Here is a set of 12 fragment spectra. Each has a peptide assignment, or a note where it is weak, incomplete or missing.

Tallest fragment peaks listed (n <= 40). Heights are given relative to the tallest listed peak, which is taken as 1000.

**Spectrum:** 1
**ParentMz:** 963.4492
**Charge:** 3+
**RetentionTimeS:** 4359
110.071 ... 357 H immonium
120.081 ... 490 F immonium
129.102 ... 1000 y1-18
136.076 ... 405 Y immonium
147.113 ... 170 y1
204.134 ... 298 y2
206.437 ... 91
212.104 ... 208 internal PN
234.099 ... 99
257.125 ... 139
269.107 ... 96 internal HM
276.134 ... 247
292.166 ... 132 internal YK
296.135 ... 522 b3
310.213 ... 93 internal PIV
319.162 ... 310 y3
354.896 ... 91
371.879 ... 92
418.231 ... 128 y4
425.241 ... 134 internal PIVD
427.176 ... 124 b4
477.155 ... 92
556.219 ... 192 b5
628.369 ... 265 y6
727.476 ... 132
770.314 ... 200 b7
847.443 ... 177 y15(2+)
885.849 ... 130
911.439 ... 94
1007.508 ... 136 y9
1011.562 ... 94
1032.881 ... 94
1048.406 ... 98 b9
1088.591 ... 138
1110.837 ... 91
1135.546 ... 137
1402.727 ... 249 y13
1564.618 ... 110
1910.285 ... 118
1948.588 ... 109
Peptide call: GTHMEN(deam)VYDFYKPNLASEYPIVDGK
Chance of being right: 99%

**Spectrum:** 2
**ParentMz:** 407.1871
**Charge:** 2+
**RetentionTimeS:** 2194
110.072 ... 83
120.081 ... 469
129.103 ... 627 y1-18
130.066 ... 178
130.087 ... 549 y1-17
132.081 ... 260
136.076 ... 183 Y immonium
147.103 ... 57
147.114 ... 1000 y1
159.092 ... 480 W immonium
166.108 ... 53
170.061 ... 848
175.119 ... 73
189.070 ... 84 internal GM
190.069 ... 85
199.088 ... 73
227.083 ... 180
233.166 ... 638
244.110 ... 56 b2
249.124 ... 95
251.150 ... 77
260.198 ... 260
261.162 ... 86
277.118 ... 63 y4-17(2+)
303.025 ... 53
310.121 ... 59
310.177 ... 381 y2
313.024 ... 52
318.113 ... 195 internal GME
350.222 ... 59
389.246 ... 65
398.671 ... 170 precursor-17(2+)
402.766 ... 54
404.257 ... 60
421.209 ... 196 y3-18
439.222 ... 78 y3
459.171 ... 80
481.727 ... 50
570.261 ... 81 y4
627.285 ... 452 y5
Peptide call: WGMEYK
Chance of being right: 99%

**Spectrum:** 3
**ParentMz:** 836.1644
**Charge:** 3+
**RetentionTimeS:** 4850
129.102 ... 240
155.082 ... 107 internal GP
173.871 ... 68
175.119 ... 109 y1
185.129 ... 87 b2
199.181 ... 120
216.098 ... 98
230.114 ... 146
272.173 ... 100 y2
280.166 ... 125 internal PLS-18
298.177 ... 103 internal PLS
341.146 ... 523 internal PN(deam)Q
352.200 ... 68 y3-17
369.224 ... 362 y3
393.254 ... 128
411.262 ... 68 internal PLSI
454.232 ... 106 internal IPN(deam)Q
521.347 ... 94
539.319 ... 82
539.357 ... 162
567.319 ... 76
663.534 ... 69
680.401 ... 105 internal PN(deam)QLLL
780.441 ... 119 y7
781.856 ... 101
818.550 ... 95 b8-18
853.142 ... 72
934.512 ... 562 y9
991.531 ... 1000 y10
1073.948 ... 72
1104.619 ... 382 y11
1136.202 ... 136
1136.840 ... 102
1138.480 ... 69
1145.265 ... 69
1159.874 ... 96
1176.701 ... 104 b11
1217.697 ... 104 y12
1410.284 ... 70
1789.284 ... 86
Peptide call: ALLKPLSIPN(deam)QLLLGPGPSNLPPR
Chance of being right: 50%
Also possible: ALLKPLSIPNQ(deam)LLLGPGPSNLPPR (prob. 35%)
The doubt is over which residue is modified.

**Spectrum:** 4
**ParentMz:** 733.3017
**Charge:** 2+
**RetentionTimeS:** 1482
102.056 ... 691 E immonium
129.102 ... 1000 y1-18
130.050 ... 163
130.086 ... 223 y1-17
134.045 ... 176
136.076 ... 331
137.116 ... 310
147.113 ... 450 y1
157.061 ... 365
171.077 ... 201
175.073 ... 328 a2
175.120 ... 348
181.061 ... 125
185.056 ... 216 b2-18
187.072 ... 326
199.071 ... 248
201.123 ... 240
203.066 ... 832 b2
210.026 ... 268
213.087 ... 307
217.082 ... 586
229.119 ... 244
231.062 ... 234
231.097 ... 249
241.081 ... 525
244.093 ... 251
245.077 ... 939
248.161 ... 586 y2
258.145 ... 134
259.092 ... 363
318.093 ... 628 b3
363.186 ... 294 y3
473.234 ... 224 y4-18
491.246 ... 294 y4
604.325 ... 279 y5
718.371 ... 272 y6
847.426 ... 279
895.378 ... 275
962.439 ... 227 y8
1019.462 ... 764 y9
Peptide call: SDDEGDENLQDTK
Chance of being right: 99%

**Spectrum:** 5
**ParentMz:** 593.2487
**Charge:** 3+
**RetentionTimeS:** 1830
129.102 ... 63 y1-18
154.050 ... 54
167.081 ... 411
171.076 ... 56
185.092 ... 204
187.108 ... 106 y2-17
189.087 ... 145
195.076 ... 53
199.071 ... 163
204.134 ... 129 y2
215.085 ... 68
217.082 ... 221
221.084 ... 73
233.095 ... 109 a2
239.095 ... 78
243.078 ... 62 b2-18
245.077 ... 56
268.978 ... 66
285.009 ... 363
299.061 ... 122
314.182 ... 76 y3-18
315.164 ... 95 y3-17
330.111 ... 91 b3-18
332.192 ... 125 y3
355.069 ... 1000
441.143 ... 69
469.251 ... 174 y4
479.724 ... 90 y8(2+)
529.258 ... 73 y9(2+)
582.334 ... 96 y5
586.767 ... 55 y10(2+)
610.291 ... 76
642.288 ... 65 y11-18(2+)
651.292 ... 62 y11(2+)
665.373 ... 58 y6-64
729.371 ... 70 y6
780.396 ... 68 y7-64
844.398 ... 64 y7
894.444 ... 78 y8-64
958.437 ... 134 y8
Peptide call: EMSEEDVNDM(ox)LHQGK
Chance of being right: 98%

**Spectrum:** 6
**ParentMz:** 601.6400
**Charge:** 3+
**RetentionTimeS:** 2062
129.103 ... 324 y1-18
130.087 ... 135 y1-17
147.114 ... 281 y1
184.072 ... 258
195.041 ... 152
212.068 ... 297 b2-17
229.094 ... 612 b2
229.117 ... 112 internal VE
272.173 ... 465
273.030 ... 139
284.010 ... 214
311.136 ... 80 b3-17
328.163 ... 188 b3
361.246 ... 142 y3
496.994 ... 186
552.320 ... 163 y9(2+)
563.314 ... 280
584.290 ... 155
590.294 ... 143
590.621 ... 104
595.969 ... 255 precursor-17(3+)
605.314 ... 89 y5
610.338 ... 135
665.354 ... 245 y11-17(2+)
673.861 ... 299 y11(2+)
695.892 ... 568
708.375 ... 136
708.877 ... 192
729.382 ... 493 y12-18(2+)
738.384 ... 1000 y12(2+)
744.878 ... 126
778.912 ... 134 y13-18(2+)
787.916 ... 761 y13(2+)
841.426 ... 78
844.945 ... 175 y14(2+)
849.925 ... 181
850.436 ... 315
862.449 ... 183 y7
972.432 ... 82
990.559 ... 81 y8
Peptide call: NNVEQDLKEKEDTIK
Chance of being right: 90%

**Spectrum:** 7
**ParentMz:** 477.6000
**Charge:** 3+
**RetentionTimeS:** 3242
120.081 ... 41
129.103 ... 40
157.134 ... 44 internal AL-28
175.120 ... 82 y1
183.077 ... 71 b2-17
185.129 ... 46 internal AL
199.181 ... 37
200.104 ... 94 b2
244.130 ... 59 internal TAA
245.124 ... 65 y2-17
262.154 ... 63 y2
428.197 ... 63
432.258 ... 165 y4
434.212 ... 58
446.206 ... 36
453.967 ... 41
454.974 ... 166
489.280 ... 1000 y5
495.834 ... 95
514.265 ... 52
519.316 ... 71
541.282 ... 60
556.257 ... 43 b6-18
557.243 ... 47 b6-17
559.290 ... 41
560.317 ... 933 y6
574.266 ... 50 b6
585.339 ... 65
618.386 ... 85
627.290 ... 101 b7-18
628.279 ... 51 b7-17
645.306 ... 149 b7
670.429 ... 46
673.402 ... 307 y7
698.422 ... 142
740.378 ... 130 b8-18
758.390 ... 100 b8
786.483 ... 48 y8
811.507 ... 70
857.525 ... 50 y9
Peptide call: AQTAAMALLAGGLSR
Chance of being right: 98%

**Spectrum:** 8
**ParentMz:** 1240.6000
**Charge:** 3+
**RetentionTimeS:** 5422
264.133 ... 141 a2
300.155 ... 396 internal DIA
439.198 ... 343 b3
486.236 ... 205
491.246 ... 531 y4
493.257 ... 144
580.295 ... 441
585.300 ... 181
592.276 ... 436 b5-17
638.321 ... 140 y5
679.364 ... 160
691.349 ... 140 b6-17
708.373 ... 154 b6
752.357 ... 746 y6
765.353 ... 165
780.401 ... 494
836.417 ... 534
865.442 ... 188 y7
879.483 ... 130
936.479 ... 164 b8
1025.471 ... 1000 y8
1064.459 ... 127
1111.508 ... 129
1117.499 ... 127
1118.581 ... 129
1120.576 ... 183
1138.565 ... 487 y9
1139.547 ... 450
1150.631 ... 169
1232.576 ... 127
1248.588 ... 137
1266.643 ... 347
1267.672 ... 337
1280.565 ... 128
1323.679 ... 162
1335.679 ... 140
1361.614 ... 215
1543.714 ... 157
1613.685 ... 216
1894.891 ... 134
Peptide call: QYFIGVLDIAGFEIFDFNSFEQLC(cam)INFTNEK via the M+1 peak
Chance of being right: 75%
Also possible: QYFIGVLDIAGFEIFDFNSFEQ(deam)LC(cam)INFTNEK (prob. 10%)

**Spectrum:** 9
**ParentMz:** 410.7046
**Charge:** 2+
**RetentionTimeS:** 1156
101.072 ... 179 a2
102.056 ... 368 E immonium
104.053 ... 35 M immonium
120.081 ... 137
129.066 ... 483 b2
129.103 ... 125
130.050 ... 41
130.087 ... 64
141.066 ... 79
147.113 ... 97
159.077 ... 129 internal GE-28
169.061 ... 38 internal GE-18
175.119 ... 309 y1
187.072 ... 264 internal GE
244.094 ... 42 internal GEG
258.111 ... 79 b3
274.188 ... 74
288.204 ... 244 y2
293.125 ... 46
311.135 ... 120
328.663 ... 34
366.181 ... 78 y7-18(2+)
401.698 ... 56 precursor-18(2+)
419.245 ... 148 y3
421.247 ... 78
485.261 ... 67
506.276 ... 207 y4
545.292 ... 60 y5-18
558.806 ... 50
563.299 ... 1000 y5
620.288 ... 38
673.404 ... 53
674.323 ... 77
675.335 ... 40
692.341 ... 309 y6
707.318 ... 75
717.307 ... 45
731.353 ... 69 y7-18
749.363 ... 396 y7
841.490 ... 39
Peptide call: AGEGSMLR
Chance of being right: 99%

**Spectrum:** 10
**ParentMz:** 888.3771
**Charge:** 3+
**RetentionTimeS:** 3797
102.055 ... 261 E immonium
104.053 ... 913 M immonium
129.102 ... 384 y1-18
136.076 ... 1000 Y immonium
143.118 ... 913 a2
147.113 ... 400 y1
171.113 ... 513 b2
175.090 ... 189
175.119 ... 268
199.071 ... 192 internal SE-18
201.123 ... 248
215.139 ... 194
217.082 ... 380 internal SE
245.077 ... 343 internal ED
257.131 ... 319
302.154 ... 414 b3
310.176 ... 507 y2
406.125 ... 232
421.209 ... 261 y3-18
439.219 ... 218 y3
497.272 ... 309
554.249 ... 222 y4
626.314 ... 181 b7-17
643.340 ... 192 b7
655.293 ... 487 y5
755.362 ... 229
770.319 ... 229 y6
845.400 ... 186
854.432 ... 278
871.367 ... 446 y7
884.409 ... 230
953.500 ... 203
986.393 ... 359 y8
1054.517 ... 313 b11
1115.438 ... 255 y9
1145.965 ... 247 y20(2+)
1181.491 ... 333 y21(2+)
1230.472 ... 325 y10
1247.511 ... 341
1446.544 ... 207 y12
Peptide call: GLMAGGRPEGQYSEDEDTDTDEYK
Chance of being right: 99%

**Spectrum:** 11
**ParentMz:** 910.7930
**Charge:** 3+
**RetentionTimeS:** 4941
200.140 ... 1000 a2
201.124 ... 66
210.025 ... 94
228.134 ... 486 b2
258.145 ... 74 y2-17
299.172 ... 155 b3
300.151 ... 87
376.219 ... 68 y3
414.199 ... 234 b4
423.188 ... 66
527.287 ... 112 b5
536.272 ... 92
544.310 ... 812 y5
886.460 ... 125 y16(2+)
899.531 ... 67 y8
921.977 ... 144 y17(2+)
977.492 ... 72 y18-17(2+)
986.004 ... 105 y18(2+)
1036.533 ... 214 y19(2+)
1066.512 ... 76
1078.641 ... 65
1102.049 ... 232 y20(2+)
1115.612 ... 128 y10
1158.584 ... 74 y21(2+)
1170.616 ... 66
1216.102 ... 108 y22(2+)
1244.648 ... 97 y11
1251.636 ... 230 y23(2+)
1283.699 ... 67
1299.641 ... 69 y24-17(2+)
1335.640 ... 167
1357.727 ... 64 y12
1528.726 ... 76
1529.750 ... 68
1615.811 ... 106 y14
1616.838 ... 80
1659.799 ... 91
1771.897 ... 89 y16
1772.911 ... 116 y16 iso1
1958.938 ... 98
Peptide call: NIADLMTQAGVEELESENKIPATQK via the M+1 peak
Chance of being right: 90%

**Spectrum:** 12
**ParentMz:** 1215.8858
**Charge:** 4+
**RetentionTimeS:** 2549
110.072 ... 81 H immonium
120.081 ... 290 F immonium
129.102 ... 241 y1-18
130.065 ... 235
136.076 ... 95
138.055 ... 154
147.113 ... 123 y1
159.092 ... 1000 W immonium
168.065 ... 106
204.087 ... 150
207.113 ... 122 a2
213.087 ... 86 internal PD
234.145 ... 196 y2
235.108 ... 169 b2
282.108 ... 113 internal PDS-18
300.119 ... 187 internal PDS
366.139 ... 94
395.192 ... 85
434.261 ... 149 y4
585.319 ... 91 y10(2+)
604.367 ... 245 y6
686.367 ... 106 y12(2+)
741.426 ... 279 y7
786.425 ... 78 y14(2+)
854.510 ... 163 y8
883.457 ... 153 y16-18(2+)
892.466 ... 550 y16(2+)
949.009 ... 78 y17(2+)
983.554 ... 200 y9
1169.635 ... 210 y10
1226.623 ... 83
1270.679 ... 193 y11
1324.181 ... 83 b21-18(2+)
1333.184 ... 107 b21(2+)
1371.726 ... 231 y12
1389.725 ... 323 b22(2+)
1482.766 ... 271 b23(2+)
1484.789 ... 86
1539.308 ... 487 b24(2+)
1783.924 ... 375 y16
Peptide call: SFFPENWLWRVETVDRFQILTLWLPDSLTTWEIHGLSLSK
Chance of being right: 90%

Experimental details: Species of origin: Homo sapiens. The proteins were cleaved with trypsin. The experiment used HCD for fragmentation.